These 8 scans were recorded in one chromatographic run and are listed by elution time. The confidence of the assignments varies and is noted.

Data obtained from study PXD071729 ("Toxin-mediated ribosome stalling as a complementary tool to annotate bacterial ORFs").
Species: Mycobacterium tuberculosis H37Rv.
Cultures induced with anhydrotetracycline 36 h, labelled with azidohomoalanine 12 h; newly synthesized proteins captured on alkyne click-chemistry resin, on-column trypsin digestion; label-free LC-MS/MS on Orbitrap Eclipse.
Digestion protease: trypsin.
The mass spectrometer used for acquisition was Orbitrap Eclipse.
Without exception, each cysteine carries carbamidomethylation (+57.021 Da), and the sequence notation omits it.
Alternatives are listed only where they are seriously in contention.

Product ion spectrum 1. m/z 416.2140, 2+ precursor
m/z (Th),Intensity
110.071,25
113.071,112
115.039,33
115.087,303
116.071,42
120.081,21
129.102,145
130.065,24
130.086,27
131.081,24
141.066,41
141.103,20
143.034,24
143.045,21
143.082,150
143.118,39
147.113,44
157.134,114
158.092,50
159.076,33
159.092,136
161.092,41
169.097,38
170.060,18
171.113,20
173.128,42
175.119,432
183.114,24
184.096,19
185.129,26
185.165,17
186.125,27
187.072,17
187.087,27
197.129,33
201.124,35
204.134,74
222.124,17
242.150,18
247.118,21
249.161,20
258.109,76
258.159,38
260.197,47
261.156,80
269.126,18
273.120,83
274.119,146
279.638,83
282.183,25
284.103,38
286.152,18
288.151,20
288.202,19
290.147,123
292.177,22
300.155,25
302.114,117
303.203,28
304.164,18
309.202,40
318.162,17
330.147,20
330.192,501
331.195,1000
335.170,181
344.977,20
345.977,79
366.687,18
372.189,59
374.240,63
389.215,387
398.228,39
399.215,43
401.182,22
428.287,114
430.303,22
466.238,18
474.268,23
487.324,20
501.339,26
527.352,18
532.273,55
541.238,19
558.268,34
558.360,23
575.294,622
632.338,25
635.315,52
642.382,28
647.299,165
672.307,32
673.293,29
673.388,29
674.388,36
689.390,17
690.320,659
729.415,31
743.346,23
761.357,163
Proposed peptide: ALDDIER
Confidence in the match: 80%
Ions assigned: 157.134 is a2, 158.092 is y1-NH3, 175.119 is y1, 185.129 is b2, 286.152 is y2-H2O, 300.155 is b3, 304.164 is y2, 532.273 is y4, 647.299 is y5
Probably mixed in: AADWVDR, 2+, precursor 416.70. Ions: 143.082 is b2, 258.109 is b3, 290.147 is y2, 389.215 is y3, 575.294 is y4, 690.320 is y5, 761.357 is y6

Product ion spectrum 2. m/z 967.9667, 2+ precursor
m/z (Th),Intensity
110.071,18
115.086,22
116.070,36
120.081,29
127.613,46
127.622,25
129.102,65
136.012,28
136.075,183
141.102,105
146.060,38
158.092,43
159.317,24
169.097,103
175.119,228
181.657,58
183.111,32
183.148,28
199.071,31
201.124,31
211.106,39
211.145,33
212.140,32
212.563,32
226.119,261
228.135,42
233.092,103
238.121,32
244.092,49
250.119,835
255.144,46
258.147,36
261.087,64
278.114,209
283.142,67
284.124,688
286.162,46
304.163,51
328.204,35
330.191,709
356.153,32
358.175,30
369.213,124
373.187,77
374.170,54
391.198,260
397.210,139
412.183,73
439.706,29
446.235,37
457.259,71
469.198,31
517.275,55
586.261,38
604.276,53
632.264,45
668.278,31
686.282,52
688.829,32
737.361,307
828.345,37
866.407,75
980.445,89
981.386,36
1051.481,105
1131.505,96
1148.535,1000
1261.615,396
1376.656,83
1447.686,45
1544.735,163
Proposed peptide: NYLPADLPANEGYAAAER
Confidence in the match: 99%
Modified residues: none
Molecular formula: C85H127N23O29
Bonds covered: 14 of 17
Ions assigned: 136.075 is Y immonium, 141.102 is internal PA-CO, 158.092 is y1-NH3, 169.097 is internal PA, 175.119 is y1, 183.148 is internal LP-CO, 211.145 is internal LP, 244.092 is internal NE, 250.119 is a2, 261.087 is b2-NH3, 278.114 is b2, 283.142 is internal PAN, 284.124 is internal PAD, 304.163 is y2, 358.175 is y3-NH3, 373.187 is b3-H2O, 374.170 is b3-NH3, 391.198 is b3, 397.210 is internal LPAD, 412.183 is internal PANE, 446.235 is y4, 517.275 is y5, 632.264 is internal PANEGY, 688.829 is y13++, 737.361 is y7, 866.407 is y8, 980.445 is y9, 1051.481 is y10, 1131.505 is y11-NH3, 1148.535 is y11, 1261.615 is y12, 1376.656 is y13, 1447.686 is y14, 1544.735 is y15

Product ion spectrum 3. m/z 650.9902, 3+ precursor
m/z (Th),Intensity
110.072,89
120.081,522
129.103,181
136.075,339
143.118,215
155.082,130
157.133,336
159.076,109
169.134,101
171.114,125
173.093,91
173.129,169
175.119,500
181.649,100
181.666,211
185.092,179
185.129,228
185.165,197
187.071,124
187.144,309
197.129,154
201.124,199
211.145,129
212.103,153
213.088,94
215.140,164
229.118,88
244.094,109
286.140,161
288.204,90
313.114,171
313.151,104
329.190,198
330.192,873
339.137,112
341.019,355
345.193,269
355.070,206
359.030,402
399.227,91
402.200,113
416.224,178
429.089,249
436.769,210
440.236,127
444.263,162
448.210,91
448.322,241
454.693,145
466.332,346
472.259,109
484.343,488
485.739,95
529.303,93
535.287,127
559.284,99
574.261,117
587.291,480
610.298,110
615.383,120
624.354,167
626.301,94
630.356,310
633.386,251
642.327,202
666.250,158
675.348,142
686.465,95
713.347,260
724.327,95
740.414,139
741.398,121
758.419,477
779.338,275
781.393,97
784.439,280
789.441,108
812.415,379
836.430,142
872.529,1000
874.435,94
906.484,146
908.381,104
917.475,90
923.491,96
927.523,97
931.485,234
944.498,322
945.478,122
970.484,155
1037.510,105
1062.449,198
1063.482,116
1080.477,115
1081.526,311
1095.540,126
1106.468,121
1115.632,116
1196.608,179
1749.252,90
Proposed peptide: NHSPDDIEATIQTISPGR
Confidence in the match: 99%
Modified residues: none
Molecular formula: C81H131N25O31
Bonds covered: 11 of 17
Ions assigned: 110.072 is H immonium, 175.119 is y1, 329.190 is y3, 339.137 is b3, 416.224 is y4, 454.693 is b8++, 529.303 is y5, 630.356 is y6, 666.250 is b6, 740.414 is y7-H2O, 741.398 is y7-NH3, 758.419 is y7, 779.338 is b7, 908.381 is b8, 1062.449 is b10-H2O, 1080.477 is b10

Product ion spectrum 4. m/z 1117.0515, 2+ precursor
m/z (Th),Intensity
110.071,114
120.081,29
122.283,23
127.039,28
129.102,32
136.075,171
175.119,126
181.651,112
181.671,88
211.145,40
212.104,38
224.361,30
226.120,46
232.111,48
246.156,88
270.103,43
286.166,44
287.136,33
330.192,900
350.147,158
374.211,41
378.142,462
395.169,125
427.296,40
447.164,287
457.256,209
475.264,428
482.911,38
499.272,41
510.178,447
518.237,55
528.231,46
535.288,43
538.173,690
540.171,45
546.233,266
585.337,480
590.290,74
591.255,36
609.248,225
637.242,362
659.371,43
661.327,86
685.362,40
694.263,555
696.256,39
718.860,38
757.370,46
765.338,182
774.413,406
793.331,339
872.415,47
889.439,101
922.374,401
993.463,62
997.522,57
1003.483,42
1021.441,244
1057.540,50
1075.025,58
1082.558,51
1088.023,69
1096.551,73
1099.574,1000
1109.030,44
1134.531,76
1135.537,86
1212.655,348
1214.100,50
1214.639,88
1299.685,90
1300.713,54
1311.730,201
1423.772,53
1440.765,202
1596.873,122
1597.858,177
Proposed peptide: (-17.03)-QEHCVGVEVLPLDLADTQAR
Confidence in the match: 99%
Modified residues: cyclisation to pyroglutamate on the N-terminus
Molecular formula: C95H153N27O33S
Bonds covered: 16 of 19
Ions assigned: 110.071 is H immonium, 175.119 is y1, 211.145 is internal LP, 246.156 is y2, 350.147 is a3, 374.211 is y3, 378.142 is b3, 457.256 is y4-H2O, 475.264 is y4, 510.178 is a4, 538.173 is b4, 590.290 is y5, 609.248 is a5, 637.242 is b5, 661.327 is y6, 694.263 is b6, 765.338 is a7, 774.413 is y7, 793.331 is b7, 872.415 is y8-NH3, 889.439 is y8, 922.374 is b8, 1021.441 is b9, 1082.558 is y10-NH3, 1099.574 is y10, 1134.531 is b10, 1135.537 is b10 isotope, 1212.655 is y11, 1311.730 is y12, 1440.765 is y13, 1596.873 is y15

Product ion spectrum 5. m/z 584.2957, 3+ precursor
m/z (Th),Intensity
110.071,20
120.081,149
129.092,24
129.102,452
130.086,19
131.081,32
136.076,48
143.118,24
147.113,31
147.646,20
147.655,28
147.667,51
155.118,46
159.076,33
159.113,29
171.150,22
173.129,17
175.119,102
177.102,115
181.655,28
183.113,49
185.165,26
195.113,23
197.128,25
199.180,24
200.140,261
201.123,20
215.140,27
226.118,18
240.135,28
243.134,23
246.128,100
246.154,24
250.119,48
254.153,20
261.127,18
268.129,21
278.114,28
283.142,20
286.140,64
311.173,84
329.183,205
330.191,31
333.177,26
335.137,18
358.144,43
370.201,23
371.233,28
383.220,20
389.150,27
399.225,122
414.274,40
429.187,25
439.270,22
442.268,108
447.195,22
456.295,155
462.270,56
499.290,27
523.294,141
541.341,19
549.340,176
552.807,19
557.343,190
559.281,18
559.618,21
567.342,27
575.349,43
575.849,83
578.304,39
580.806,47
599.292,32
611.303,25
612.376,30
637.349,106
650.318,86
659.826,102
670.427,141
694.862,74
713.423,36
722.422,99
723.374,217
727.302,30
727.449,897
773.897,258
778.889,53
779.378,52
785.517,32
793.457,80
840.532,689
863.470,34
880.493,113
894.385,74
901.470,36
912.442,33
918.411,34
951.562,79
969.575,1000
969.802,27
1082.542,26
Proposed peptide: GFTGDLDSVRNELATR
Confidence in the match: 90%
Modified residues: none
Molecular formula: C73H119N23O27
Bonds covered: 7 of 15
Ions assigned: 120.081 is F immonium, 175.119 is y1, 177.102 is a2, 523.294 is y9++, 580.806 is y10++, 637.349 is y11++, 694.862 is y12++, 723.374 is y13++, 773.897 is y14++
Probably mixed in: AKELGLTPLAR, 2+, precursor 584.86. Ions: 200.140 is b2, 329.183 is b3, 442.268 is b4, 456.295 is y4, 499.290 is b5, 557.343 is y5, 612.376 is b6, 670.427 is y6, 713.423 is b7, 727.449 is y7, 840.532 is y8, 969.575 is y9

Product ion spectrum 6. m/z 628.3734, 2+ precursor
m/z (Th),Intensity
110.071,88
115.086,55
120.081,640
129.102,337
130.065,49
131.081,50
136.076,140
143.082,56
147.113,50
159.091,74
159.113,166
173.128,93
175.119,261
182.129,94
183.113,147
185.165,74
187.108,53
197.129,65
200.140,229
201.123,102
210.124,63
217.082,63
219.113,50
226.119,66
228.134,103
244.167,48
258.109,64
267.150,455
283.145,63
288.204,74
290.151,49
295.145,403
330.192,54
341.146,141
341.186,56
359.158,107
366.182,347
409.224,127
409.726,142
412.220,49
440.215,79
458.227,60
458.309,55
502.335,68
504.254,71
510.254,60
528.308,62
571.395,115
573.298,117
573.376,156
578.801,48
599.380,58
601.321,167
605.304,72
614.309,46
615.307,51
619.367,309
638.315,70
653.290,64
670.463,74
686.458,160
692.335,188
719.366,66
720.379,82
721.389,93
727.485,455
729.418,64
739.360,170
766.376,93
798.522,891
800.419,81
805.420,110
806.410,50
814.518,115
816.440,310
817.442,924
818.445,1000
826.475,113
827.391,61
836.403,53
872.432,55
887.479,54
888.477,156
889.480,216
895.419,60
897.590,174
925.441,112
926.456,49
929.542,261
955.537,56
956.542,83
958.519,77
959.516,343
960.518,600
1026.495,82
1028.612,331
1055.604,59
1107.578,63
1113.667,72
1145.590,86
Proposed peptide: AADTVAGVLVALR
Confidence in the match: 99%
Modified residues: none
Molecular formula: C55H98N16O17
Bonds covered: 10 of 12
Ions assigned: 115.086 is a2, 143.082 is b2, 175.119 is y1, 258.109 is b3, 288.204 is y2, 341.146 is b4-H2O, 359.158 is b4, 440.215 is b5-H2O, 458.227 is b5, 458.309 is y4, 571.395 is y5, 619.367 is p-H2O++, 670.463 is y6, 727.485 is y7, 798.522 is y8, 897.590 is y9, 1113.667 is y11
Probably mixed in: NSGDKPEVVYFEPDKLSTGSANR, 4+, precursor 628.31. Ions: 504.254 is y5, 605.304 is y6, 692.335 is y7, 805.420 is y8, 827.391 is b8, 926.456 is b9, 1145.590 is y11

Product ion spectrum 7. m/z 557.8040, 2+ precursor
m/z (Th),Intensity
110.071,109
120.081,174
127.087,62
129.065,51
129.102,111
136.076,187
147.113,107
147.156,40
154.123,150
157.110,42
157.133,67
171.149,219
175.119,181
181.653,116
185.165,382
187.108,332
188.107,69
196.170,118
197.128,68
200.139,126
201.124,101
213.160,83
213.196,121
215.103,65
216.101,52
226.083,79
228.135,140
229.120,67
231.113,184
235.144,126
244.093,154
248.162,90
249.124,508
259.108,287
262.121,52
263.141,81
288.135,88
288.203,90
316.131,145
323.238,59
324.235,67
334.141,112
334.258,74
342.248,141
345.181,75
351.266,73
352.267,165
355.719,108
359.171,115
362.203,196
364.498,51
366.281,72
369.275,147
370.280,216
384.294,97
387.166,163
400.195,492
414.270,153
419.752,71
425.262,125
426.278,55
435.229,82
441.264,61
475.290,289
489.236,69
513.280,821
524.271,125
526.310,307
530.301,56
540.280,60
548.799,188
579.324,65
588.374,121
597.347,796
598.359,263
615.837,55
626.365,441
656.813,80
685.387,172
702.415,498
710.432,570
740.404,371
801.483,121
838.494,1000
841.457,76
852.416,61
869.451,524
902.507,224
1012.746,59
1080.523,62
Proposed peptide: EFGALATHLR
Confidence in the match: 99%
Modified residues: none
Molecular formula: C50H79N15O14
Bonds covered: 8 of 9
Ions assigned: 110.071 is H immonium, 120.081 is F immonium, 157.110 is y1-H2O, 175.119 is y1, 249.124 is a2, 259.108 is b2-H2O, 288.203 is y2, 316.131 is b3-H2O, 334.141 is b3, 355.719 is y6++, 387.166 is b4-H2O, 419.752 is y8++, 425.262 is y3, 526.310 is y4, 548.799 is p-H2O++, 597.347 is y5, 710.432 is y6, 838.494 is y8

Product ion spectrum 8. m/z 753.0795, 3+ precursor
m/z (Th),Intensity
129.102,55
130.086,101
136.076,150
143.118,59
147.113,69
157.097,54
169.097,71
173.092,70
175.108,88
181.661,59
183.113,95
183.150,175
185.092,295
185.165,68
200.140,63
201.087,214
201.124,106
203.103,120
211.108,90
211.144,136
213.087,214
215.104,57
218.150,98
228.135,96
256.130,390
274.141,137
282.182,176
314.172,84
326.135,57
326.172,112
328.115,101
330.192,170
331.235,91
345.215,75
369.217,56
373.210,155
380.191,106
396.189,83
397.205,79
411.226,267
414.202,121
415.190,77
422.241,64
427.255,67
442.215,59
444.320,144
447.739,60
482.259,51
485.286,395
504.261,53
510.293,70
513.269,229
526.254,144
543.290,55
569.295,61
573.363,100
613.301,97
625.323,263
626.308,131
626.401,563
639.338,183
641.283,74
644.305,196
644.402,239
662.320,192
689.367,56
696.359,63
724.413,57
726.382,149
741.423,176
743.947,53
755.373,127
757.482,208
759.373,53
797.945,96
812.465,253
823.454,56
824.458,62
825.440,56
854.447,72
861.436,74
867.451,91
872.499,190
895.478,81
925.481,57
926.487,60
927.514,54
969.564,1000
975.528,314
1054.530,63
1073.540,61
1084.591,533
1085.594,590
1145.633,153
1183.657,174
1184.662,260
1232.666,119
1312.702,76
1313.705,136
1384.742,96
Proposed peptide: VQEAGAGIVSLSGLYADPLGALR
Confidence in the match: 90%
Modified residues: none
Molecular formula: C100H165N27O32
Bonds covered: 10 of 22
Ions assigned: 136.076 is Y immonium, 200.140 is a2, 211.108 is b2-NH3, 228.135 is b2, 613.301 is b7, 626.401 is y6, 726.382 is b8, 741.423 is y7, 812.465 is y8, 825.440 is b9, 975.528 is y9, 1145.633 is y11, 1232.666 is y12
Probably mixed in: TTAVMSAPLAEVDPDIAELLAK, 3+, precursor 752.40. Ions: 147.113 is y1, 203.103 is b2, 218.150 is y2, 274.141 is b3, 331.235 is y3, 373.210 is b4, 444.320 is y4, 573.363 is y5, 644.402 is y6, 662.320 is b7, 757.482 is y7, 759.373 is b8, 969.564 is y9, 1084.591 is y10, 1183.657 is y11, 1312.702 is y12